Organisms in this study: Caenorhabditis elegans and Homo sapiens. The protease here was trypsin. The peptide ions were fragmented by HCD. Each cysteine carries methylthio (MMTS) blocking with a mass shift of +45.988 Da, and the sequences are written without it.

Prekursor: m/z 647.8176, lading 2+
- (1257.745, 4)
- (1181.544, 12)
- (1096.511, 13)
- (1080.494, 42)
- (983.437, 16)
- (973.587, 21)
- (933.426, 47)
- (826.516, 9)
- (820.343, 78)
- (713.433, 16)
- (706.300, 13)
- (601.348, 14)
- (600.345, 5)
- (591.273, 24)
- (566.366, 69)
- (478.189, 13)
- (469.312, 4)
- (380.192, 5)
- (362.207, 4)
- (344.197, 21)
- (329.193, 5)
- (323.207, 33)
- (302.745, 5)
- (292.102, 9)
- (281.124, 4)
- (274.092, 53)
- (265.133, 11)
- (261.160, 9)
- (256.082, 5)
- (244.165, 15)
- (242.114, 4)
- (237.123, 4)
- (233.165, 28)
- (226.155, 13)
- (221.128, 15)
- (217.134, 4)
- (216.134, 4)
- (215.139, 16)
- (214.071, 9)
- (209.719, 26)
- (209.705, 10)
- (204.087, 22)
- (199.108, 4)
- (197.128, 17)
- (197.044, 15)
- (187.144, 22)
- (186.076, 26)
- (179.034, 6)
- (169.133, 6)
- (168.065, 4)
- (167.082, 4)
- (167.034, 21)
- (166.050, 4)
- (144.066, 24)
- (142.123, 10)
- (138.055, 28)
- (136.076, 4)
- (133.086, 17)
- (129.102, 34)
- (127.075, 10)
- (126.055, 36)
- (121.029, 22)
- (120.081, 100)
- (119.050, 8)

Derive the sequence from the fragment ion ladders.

The neutral mass is 1293.621 Da for the 2+ precursor at m/z 647.8176.

Reading the y ions from the C-terminus, with water plus a proton (19.018) as the start:
y? 329.193: +310.175 = unidentified residues
y? 478.189: +148.996 = C(+45.99)
y? 591.273: +113.084 = L/I
y? 706.300: +115.027 = D
y? 820.343: +114.043 = N
y? 933.426: +113.083 = L/I
y? 1080.494: +147.068 = F
y? 1181.544: +101.050 = T
Between the last y ion and the whole peptide (MH+): 113.08 = L/I

From a start of one proton (1.007), the b ions read from the N-terminal end:
b2 215.139: +214.132 = perhaps L/I + T (order unknown)
b3 362.207: +147.068 = F

Partial sequence: LTFLNDLC(310.175 Da). Each L may be isoleucine.

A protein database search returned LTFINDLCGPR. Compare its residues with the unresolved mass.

310.175 Da is GPR, whose residues add up to 310.175.
The peptide's calculated mass is 1293.621 Da.

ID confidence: very high
Peak identities: 120.081 immonium F | 187.144 a2 | 197.128 b2-H2O | 215.139 b2 | 329.193 y3 | 344.197 b3-H2O | 362.207 b3 | 478.189 y4 | 591.273 y5 | 706.300 y6 | 820.343 y7 | 933.426 y8 | 1080.494 y9 | 1181.544 y10